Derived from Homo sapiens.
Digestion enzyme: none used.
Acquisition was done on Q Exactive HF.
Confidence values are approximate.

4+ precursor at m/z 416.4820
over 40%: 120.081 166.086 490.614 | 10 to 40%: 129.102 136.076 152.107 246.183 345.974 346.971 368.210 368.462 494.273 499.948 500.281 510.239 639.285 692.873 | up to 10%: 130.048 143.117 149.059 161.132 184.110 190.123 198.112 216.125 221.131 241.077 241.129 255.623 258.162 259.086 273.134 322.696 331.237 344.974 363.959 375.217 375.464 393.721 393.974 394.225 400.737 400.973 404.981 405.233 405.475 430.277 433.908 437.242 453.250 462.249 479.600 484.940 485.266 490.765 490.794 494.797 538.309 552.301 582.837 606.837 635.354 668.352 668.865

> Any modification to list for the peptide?
No reportable modification.

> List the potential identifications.
  TRHDEIRKKYGLF, probability 0.98

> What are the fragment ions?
{"imm(F)": 120.081, "imm(Y)": 136.076, "y1": 166.086, "b3^2": 198.112, "b2-17": 241.129, "b4^2": 255.623, "b11^3": 462.249, "b12^3": 499.948, "b12^3 M+1": 500.281, "b4": 510.239, "b9^2": 582.837, "b5": 639.285, "b11^2": 692.873}

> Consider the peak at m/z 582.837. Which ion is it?
m/z 582.837 is labelled b9^2, which refers to the first 9 residues (TRHDEIRKK), charge 2+.

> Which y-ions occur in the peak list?
y1.

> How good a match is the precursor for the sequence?
Referenced to the computed m/z of 416.4823, the error is -0.8 ppm.